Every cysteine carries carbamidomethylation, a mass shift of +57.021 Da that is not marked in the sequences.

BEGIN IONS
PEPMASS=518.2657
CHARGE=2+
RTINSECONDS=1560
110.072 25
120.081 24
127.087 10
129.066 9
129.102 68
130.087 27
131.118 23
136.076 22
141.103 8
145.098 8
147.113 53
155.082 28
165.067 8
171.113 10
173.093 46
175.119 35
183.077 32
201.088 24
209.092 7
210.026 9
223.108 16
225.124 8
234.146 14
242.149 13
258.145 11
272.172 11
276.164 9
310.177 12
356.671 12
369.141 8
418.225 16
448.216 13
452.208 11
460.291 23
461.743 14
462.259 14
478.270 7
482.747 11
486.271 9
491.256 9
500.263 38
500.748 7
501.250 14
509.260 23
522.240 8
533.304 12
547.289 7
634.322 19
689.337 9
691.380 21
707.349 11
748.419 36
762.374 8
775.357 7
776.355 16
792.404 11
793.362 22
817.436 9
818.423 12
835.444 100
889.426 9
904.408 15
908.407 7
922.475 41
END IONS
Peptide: [Acetyl]-ASSGGRPFSK (very likely)
Mods: acetylation on the N-terminus
Molecular formula: C44H70N14O15
Calculated monoisotopic mass: 1034.5145 Da
Intensity explained: 49%
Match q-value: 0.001
Annotated peaks:
147.113	y1
234.146	y2
478.270	y4
691.380	y6
748.419	y7
835.444	y8
418.225	y8²⁺
922.475	y9
461.743	y9²⁺
201.088	b2
889.426	b9
129.102	y1-H2O
130.087	y1-NH3
817.436	y8-H2O
818.423	y8-NH3
183.077	b2-H2O
173.093	a2
509.260	precursor-H2O²⁺
120.081	imm. F

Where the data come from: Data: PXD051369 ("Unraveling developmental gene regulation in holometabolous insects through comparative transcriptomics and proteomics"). Derived from Bombyx mori. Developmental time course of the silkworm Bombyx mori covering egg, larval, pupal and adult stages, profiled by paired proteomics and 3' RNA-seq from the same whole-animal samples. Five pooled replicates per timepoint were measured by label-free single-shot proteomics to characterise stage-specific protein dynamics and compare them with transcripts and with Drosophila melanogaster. Sample conditions: material: whole animal; time: pupa, day 3 post-pupation; stage: pupa. Enzyme: trypsin. Fragmentation: HCD; instrument: Orbitrap Exploris 480.